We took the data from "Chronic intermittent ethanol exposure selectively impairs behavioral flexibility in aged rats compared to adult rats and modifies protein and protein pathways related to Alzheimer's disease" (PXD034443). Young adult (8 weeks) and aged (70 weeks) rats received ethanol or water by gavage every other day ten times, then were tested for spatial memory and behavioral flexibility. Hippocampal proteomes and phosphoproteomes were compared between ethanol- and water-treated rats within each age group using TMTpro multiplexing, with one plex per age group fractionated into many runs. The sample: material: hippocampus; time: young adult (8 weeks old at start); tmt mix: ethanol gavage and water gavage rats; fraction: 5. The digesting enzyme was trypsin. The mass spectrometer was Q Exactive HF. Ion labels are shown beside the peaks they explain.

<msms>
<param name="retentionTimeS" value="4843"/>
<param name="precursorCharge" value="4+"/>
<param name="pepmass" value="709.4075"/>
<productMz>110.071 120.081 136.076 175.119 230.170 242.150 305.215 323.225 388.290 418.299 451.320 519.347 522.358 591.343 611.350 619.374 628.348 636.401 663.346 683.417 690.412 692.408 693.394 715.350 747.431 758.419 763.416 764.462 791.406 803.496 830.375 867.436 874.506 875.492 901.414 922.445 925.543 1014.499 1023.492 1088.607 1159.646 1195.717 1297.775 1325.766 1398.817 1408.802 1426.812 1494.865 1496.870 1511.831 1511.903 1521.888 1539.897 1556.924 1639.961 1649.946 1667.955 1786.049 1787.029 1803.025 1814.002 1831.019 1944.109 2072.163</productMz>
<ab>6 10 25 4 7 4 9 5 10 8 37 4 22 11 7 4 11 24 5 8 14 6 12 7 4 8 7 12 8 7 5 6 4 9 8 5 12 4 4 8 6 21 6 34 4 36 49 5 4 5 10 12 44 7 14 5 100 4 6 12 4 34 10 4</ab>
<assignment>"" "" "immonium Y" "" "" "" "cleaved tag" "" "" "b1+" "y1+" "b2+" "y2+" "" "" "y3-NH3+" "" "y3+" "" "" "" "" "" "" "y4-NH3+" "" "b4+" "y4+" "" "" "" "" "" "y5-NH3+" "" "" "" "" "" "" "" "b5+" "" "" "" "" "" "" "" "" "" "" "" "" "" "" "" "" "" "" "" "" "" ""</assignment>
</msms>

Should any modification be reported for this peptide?
Yes, it bears a TMTpro tag on the N-terminus, a TMTpro tag on K5 and a TMTpro tag on K16.

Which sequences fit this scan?
#1 [+304.2071]-LTEDK[+304.2071]ETLQYLQQNAK[+304.2071]	99%

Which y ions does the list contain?
y1, y2, y3 and y4.

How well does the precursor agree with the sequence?
Error +0.1 ppm vs. calculated m/z 709.4075.